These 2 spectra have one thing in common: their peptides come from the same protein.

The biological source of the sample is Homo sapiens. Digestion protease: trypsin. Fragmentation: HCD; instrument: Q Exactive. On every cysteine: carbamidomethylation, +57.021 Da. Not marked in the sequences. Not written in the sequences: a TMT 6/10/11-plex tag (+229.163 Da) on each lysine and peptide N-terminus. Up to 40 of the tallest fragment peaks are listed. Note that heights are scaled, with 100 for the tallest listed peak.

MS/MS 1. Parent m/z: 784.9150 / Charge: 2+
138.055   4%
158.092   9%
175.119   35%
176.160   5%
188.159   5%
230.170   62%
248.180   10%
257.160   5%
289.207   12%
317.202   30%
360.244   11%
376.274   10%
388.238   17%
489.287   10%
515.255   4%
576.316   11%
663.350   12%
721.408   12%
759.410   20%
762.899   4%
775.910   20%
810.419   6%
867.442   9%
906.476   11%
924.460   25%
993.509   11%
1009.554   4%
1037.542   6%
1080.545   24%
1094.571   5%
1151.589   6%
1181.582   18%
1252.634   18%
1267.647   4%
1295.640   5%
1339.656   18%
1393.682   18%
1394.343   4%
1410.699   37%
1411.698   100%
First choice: SATSSFGGLGGGSVR
Conf.: 0.99
Annotated peaks:
138.055   4% = unassigned
158.092   9% = y1-NH3
175.119   35% = y1
176.160   5% = unassigned
188.159   5% = unassigned
230.170   62% = tag ion
248.180   10% = unassigned
257.160   5% = y2-NH3
289.207   12% = a1
317.202   30% = b1
360.244   11% = a2
376.274   10% = unassigned
388.238   17% = b2
489.287   10% = b3
515.255   4% = y6-NH3
576.316   11% = b4
663.350   12% = b5
721.408   12% = unassigned
759.410   20% = y9
762.899   4% = unassigned
775.910   20% = prec-H2O 2+
810.419   6% = b6
867.442   9% = b7
906.476   11% = y10
924.460   25% = b8
993.509   11% = y11
1009.554   4% = a9
1037.542   6% = b9
1080.545   24% = y12
1094.571   5% = b10
1151.589   6% = b11
1181.582   18% = y13
1252.634   18% = y14
1267.647   4% = a13
1295.640   5% = b13
1339.656   18% = unassigned
1393.682   18% = unassigned
1394.343   4% = unassigned
1410.699   37% = unassigned
1411.698   100% = unassigned

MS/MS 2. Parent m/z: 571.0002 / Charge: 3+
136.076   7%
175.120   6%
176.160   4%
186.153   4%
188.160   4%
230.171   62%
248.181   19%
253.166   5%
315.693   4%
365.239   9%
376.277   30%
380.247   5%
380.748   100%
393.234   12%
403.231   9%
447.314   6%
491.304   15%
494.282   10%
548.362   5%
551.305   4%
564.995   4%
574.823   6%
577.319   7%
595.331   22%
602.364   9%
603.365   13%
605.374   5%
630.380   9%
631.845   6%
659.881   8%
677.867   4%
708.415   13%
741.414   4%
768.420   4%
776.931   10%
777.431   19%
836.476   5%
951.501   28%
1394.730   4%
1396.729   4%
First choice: YTTIQDLRDK
Conf.: 0.99
Annotated peaks:
136.076   7% = Y immonium
175.120   6% = unassigned
176.160   4% = unassigned
186.153   4% = unassigned
188.160   4% = unassigned
230.171   62% = tag ion
248.181   19% = unassigned
253.166   5% = unassigned
315.693   4% = y3-NH3 2+
365.239   9% = a1
376.277   30% = y1
380.247   5% = unassigned
380.748   100% = y4 2+
393.234   12% = b1
403.231   9% = unassigned
447.314   6% = unassigned
491.304   15% = y2
494.282   10% = b2
548.362   5% = unassigned
551.305   4% = unassigned
564.995   4% = prec-H2O 3+
574.823   6% = unassigned
577.319   7% = b3-H2O
595.331   22% = b3
602.364   9% = unassigned
603.365   13% = unassigned
605.374   5% = unassigned
630.380   9% = y3-NH3
631.845   6% = unassigned
659.881   8% = y9 2+
677.867   4% = unassigned
708.415   13% = b4
741.414   4% = unassigned
768.420   4% = unassigned
776.931   10% = unassigned
777.431   19% = unassigned
836.476   5% = b5
951.501   28% = b6
1394.730   4% = unassigned
1396.729   4% = unassigned

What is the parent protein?
Keratin, type I cytoskeletal 19 (KRT19, P08727).

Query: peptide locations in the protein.
SATSSFGGLGGGSVR (10-24), YTTIQDLRDK (131-140).

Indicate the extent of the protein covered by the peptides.
The peptides include 25 of the 400 residues of the protein (6%).